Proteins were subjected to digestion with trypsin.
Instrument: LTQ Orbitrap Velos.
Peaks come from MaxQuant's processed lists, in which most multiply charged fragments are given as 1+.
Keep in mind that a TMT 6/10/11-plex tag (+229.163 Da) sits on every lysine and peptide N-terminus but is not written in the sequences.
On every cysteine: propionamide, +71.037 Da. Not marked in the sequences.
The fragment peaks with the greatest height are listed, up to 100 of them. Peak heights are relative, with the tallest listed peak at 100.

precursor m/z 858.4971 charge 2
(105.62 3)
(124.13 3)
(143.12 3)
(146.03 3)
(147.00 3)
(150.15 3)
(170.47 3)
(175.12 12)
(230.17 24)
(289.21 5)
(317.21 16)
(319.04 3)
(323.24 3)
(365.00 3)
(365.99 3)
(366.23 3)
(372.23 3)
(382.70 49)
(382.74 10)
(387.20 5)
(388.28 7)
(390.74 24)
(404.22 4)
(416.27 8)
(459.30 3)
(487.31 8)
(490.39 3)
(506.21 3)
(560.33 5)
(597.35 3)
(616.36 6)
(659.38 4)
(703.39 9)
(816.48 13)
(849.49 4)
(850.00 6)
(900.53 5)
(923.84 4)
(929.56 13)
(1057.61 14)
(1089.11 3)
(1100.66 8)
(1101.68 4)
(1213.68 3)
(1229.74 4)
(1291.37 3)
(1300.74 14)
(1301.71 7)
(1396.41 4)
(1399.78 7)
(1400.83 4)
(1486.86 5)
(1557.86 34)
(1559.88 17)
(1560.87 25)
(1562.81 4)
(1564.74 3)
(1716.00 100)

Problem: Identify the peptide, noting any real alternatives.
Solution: SVAESLLQVGVTQR (very high)

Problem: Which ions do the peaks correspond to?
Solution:
- y1, 175.12
- cleaved tag, 230.17
- a1, 289.21
- b1, 317.21
- y3-NH3, 387.20
- a2, 388.28
- y3, 404.22
- b2, 416.27
- b3, 487.31
- y5, 560.33
- b4, 616.36
- y6, 659.38
- b5, 703.39
- b6, 816.48
- prec-H2O²⁺, 849.49
- prec-NH3²⁺, 850.00
- y8, 900.53
- b7, 929.56
- b8, 1057.61
- y10, 1100.66
- b10, 1213.68
- y12, 1300.74
- y13, 1399.78
- prec, 1716.00